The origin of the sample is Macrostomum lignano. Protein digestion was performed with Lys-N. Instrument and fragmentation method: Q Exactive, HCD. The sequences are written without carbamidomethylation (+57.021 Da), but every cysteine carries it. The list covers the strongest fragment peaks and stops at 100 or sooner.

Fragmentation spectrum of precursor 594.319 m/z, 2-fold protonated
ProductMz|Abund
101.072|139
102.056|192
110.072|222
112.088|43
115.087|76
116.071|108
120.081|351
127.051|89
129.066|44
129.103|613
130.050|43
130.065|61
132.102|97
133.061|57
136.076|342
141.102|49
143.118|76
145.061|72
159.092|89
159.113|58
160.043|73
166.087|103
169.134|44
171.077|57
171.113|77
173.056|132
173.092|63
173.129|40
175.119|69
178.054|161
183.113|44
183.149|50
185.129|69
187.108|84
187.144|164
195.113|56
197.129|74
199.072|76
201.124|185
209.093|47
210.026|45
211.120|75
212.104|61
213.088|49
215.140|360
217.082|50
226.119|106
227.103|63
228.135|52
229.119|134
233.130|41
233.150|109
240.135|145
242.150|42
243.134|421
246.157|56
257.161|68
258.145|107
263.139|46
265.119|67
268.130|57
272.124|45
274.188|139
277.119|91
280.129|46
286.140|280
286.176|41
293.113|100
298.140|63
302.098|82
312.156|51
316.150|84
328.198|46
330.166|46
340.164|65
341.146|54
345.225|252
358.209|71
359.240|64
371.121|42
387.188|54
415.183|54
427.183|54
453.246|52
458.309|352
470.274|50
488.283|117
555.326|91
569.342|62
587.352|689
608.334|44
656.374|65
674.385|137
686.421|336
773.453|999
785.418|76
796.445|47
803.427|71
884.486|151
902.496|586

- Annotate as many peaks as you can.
  m/z 274.19: y2+
m/z 345.23: y3+
m/z 458.31: y4+
m/z 587.35: y5+
m/z 686.42: y6+
m/z 773.45: y7+
m/z 902.50: y8+
m/z 173.06: b2+
m/z 286.14: b3+
m/z 415.18: b4+
m/z 257.16: y2-NH3+
m/z 328.20: y3-NH3+
m/z 569.34: y5-H2O+
m/z 884.49: y8-H2O+
m/z 268.13: b3-H2O+
m/z 145.06: a2+
m/z 258.15: a3+
m/z 387.19: a4+
m/z 298.14: internal ESV-H2O
m/z 312.16: internal IES-H2O
m/z 316.15: internal ESV
m/z 330.17: internal IES
m/z 470.27: internal EIAR
m/z 102.06: immonium E
m/z 112.09: immonium R-NH3

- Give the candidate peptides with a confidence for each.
  GDIESVEIARV
Confidence in the match: high, 99%